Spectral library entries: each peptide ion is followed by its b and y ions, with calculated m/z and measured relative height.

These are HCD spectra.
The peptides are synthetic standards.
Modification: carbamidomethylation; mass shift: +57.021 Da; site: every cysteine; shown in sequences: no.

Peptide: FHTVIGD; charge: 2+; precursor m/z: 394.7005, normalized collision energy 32
1) 134.045	100% <y1>
2) 191.066	56% <y2>
3) 285.135	71% <b2>
4) 304.150	2% <y3>
5) 386.182	53% <b3>
6) 485.251	14% <b4>
7) 598.335	3% <b5>

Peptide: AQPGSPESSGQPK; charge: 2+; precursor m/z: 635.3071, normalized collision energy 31
1) 200.103	30% <b2>
2) 244.166	10% <y2>
3) 415.206	13% <y8²⁺>
4) 429.246	3% <y4>
5) 458.722	6% <y9²⁺>
6) 516.278	5% <y5>
7) 535.759	100% <y11²⁺>
8) 603.310	8% <y6>
9) 732.352	3% <y7>
10) 829.405	40% <y8>
11) 916.437	10% <y9>
12) 973.458	15% <y10>
13) 1070.511	85% <y11>

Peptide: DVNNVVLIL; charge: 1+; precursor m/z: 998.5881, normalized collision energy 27
1) 215.103	2% <b2>
2) 245.186	3% <y2>
3) 329.146	7% <b3>
4) 443.188	40% <b4>
5) 542.257	100% <b5>
6) 641.325	44% <b6>
7) 754.409	41% <b7>
8) 867.493	17% <b8>

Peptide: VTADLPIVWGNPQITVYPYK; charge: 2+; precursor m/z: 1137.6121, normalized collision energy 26
1) 147.113	2% <y1>
2) 201.123	6% <b2>
3) 310.176	2% <y2>
4) 387.187	30% <b4>
5) 407.229	65% <y3>
6) 500.271	43% <b5>
7) 570.292	52% <y4>
8) 597.324	15% <b6>
9) 669.361	6% <y5>
10) 710.408	28% <b7>
11) 733.377	1% <y12²⁺>
12) 770.408	27% <y6>
13) 782.912	2% <y13²⁺>
14) 809.477	33% <b8>
15) 883.492	7% <y7>
16) 887.980	100% <y15²⁺>
17) 944.522	11% <y16²⁺>
18) 995.556	28% <b9>
19) 1011.551	1% <y8>
20) 1052.578	7% <b10>
21) 1108.604	56% <y9>
22) 1166.620	12% <b11>
23) 1222.647	20% <y10>
24) 1279.668	89% <y11>
25) 1465.747	61% <y12>
26) 1504.816	2% <b14>
27) 1564.816	22% <y13>
28) 1677.900	4% <y14>
29) 1774.953	22% <y15>

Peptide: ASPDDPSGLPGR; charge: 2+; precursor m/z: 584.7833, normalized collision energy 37
1) 159.076	4% <b2>
2) 175.119	4% <y1>
3) 232.140	1% <y2>
4) 256.129	5% <b3>
5) 329.193	25% <y3>
6) 342.195	8% <y7²⁺>
7) 399.709	1% <y8²⁺>
8) 442.277	3% <y4>
9) 499.299	10% <y5>
10) 505.749	10% <y10²⁺>
11) 586.331	15% <y6>
12) 683.383	100% <y7>
13) 798.410	13% <y8>
14) 913.437	12% <y9>
15) 1010.490	5% <y10>

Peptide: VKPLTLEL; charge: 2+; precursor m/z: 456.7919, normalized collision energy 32
1) 132.102	100% <y1>
2) 228.171	27% <b2>
3) 261.145	13% <y2>
4) 270.181	8% <b5²⁺>
5) 325.223	1% <b3>
6) 326.723	1% <b6²⁺>
7) 374.229	2% <y3>
8) 407.258	31% <y7²⁺>
9) 438.307	2% <b4>
10) 475.276	3% <y4>
11) 539.355	10% <b5>
12) 652.439	11% <b6>
13) 685.413	22% <y6>
14) 781.482	11% <b7>
15) 813.508	10% <y7>

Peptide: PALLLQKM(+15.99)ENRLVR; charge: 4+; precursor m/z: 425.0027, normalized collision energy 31
1) 169.097	62% <b2>
2) 175.119	59% <y1>
3) 274.187	8% <y2>
4) 282.181	100% <b3>
5) 329.211	74% <y5²⁺>
6) 354.534	8% <y8³⁺>
7) 387.271	8% <y3>
8) 393.733	24% <y6²⁺>
9) 395.265	85% <b4>
10) 397.221	6% <y9³⁺>
11) 434.915	23% <y10³⁺>
12) 467.250	60% <y7²⁺>
13) 472.610	44% <y11³⁺>
14) 508.349	19% <b5>
15) 510.305	36% <y12³⁺>
16) 520.794	3% <b9²⁺>
17) 531.298	85% <y8²⁺>
18) 533.984	54% <y13³⁺>
19) 577.816	4% <b10²⁺>
20) 595.327	63% <y9²⁺>
21) 636.408	4% <b6>
22) 651.869	62% <y10²⁺>
23) 708.411	45% <y11²⁺>
24) 764.953	3% <y12²⁺>